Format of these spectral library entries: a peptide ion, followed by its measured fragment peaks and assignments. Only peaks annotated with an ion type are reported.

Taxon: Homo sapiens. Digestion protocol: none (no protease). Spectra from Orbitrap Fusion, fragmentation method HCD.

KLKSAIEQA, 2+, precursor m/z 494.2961
84.044	42	imm(E-H2O)
84.081	100	imm(K-NH3)
86.096	63	imm(L/I)
90.055	15	y1
101.071	19	imm(Q)
101.107	4	a1
102.055	22	imm(E)
200.103	30	y2-H2O
201.087	47	y2-NH3
218.114	16	y2
224.176	3	b2-H2O
240.098	19	internal-EQ-H2O
242.187	9	b2
243.134	4	internal-IE
258.109	6	internal-EQ
272.161	4	internal-SAI
329.146	4	y3-H2O
330.130	10	y3-NH3
347.156	5	y3
370.282	6	b3
385.743	5	b7++
400.256	9	internal-LKSA
401.204	3	internal-SAIE
440.767	4	b8-H2O++
441.260	10	b8-NH3++
449.772	18	b8++
485.291	5	precursor-H2O++
485.783	24	precursor-NH3++
528.352	10	b5
613.440	5	a6
624.414	4	b6-NH3
641.436	26	b6
746.406	5	y7
752.467	7	b7-H2O
770.478	34	b7
842.463	4	y8-NH3
859.490	11	y8
P(correct): 0.99

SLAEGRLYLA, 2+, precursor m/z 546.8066
84.044	10	imm(E-H2O)
86.096	100	imm(L/I)
102.055	7	imm(E)
136.076	29	imm(Y)
173.129	76	a2
185.129	6	y2-H2O
201.087	7	internal-AE
201.124	28	b2
203.139	11	y2
272.161	7	b3
446.748	7	y8++
502.282	19	b9++
538.301	8	precursor-NH3++
614.325	7	b6
692.406	16	y6
727.408	7	b7
803.438	8	y7-H2O
821.447	22	y7
890.469	30	b8
892.484	65	y8
P(correct): 0.99

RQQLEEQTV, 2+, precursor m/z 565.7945
84.045	32	imm(E-H2O)
86.097	31	imm(L/I)
101.071	15	imm(Q)
102.055	21	imm(E)
112.087	10	imm(R-NH3)
118.087	19	y1
201.124	11	y2-H2O
219.135	56	y2
413.229	28	b3
476.240	13	y4
498.252	8	b8-H2O++
498.318	16	a4
507.258	67	b8++
526.314	33	b4
556.792	100	precursor-H2O++
627.358	14	a5
638.327	10	b5-NH3
655.357	73	b5
756.405	27	a6
784.400	65	b6
884.464	19	a7
912.460	90	b7
995.498	12	b8-H2O
1013.511	9	b8
P(correct): 0.99

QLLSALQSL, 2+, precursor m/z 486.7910
84.044	22	imm(Q-NH3)
86.096	100	imm(L/I)
101.071	21	a1
132.102	36	y1
201.123	10	y2-H2O
214.155	8	a2
219.134	54	y2
224.139	4	b2-H2O
242.150	12	b2
254.150	6	internal-LSA-H2O
272.161	5	internal-LSA
329.182	7	y3-H2O
330.166	6	y3-NH3
338.207	5	b3-NH3
347.192	5	y3
355.234	6	b3
400.219	6	internal-SALQ
425.239	3	b4-NH3
477.785	14	precursor-H2O++
495.292	13	b5-H2O
496.278	3	b5-NH3
513.303	11	b5
608.376	7	b6-H2O
609.365	3	b6-NH3
626.387	14	b6
736.434	7	b7-H2O
754.445	25	b7
823.465	6	b8-H2O
841.476	9	b8
P(correct): 0.99